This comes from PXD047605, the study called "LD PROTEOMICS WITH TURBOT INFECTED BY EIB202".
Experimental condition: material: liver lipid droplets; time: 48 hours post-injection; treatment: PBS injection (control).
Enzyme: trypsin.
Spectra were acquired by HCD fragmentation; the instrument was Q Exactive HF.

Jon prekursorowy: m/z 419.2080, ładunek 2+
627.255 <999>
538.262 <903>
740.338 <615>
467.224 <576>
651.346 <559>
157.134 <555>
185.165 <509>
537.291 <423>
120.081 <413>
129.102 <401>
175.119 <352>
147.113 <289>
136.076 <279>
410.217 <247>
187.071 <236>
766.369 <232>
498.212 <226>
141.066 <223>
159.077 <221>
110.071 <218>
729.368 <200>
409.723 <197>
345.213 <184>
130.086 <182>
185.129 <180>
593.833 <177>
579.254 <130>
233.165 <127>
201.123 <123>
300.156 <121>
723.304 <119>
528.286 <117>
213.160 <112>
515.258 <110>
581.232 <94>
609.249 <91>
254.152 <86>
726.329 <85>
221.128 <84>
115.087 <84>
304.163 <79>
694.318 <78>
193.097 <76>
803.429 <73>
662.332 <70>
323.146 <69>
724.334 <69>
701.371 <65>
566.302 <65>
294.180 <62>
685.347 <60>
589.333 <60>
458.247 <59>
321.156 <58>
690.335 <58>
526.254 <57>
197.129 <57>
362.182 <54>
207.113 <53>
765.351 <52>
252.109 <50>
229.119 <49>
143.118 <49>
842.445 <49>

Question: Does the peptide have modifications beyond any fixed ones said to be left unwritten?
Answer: None to report.

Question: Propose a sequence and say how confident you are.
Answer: ADLAYER [almost certain, 99%]

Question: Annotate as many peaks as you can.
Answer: imm Y = 136.076, a2 = 159.077, y1 = 175.119, b2 = 187.071, b3 = 300.156, y2 = 304.163, y3 = 467.224, y4 = 538.262, y5 = 651.346, y6 = 766.369

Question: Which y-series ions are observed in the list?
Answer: y1, y2, y3, y4, y5 and y6.

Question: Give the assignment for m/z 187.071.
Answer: m/z 187.071 = b2; the first 2 residues (AD), charge 1+.

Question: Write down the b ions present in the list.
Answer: b2 and b3.

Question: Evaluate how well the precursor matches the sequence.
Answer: The deviation from the calculated m/z of 419.2087 is -1.7 ppm.